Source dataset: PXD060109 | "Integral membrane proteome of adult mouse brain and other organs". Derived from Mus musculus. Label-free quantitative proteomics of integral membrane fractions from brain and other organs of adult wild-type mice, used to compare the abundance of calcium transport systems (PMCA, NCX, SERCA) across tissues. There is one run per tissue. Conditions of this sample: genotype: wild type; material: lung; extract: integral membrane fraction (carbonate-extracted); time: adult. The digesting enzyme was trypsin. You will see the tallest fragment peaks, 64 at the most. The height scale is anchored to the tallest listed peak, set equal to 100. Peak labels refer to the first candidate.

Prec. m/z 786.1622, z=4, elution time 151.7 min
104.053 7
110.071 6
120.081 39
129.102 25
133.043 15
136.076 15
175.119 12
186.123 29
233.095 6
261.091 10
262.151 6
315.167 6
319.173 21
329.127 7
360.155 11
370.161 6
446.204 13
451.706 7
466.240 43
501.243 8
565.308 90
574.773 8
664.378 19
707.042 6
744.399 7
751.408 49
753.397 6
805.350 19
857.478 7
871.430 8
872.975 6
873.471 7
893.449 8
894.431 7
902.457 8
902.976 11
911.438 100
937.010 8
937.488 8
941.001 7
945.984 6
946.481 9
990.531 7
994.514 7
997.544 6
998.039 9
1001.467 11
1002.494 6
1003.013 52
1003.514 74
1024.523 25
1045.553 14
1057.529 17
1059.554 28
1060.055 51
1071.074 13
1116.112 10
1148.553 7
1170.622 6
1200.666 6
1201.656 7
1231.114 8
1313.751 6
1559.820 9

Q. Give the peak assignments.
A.
y1 +R 175.119
y2 +S 262.151
y3 +G 319.173
y4 +F 466.240
y5 +V 565.308
y6 +V 664.378
y7 +S 751.408
y8 +C(+57.02) 911.438
y9 +I 1024.523
y17^2+ 941.001
y18^2+ +I 997.544
y19^2+ +F 1071.074
y27^4+ 753.397
b2 +ME 261.091
b4 +GK 446.204
b7 +PFD 805.350
b8^2+ +P 451.706
b9 +V 1001.467
b9^2+ 501.243
b10 +F 1148.553
b10^2+ 574.773
b17^2+ 945.984
b18^2+ +N 1003.013
b19^2+ +I 1059.554
b20^2+ +I 1116.112
b20^3+ 744.399
b17-17^2+ 937.488
b18-17^2+ 994.514
b22-17^2+ 1231.114
a2 233.095
internal-GK 186.123
internal-EGK 315.167
internal-PFD 360.155
M immonium 104.053
F immonium 120.081
C(cam) immonium 133.043
b17^2+ isotope 946.481
y18^2+ isotope 998.039
b18^2+ isotope 1003.514
b19^2+ isotope 1060.055

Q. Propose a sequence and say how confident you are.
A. {"MEGKPFDPVFILSRSVSNIIC(+57.02)SVVFGSR": "99%"}